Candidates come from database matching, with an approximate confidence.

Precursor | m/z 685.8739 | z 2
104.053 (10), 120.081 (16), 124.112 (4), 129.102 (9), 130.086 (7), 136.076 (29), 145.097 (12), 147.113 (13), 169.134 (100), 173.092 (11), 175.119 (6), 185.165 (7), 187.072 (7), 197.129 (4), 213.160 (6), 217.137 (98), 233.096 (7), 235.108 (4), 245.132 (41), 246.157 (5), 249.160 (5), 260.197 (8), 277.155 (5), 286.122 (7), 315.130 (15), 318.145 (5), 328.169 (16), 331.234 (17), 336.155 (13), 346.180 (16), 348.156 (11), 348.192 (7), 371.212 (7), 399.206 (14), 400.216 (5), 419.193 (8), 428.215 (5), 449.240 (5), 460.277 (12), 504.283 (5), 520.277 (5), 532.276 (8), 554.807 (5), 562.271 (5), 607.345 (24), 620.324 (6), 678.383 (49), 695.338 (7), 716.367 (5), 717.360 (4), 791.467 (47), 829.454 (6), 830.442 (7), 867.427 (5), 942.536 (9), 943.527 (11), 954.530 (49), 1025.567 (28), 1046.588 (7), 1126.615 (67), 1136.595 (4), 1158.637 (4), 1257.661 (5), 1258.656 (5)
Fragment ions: 147.11: y1 +K, 260.20: y2 +L, 331.23: y3 +A, 460.28: y4 +E, 607.35: y5 +F, 678.38: y6 +A, 791.47: y7 +L, 954.53: y8 +Y, 1025.57: y9 +A, 1126.62: y10 +T, 1257.66: y11 +M, 245.13: b2 +LM, 346.18: b3 +T, 129.10: y1-H2O, 130.09: y1-NH3, 504.28: y9-H2O++, 554.81: y10-H2O++, 620.32: y11-H2O++, 328.17: b3-H2O, 399.21: b4-H2O, 562.27: b5-H2O, 217.14: a2, 145.10: TA-CO internal, 173.09: TA internal, 233.10: MT internal, 235.11: AY internal, 249.16: YL-CO internal, 277.16: YL internal, 318.15: TAY-H2O internal, 336.16: TAY internal, 348.16: AFE internal, 348.19: AYL internal, 419.19: AFEA internal, 449.24: TAYL internal, 104.05: immonium M, 120.08: immonium F, 136.08: immonium Y, 1258.66: y11 isotope
Leading candidate: LMTAYLAFEALK
ID confidence: firm, 99%
Modified residues: none
Elemental formula: C65H103N13O17S
Calculated mass: 1369.7316 Da
Precursor mass error: +1.2 ppm
Intensity explained: 73%
Cleavages seen: 11 of 11
Source protein: serine-type D-Ala-D-Ala carboxypeptidase (dac, Q0KEW8)
Residues: 74-85
Organism: Cupriavidus necator
Order not fixed by the main ion series: none

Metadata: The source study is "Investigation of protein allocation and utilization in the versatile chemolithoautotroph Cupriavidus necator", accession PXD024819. The biological material was derived from Cupriavidus necator H16. Conditions of this sample: strain: H16 (DSM 428); genome: GCA_000009285.2; material: whole cells; setting: chemostat steady state; medium: minimal medium, ammonium limitation (fructose carbon source); dilution rate: 0.25 per hour. Protease for the digest: trypsin. Acquisition details: instrument Q Exactive HF, fragmentation HCD.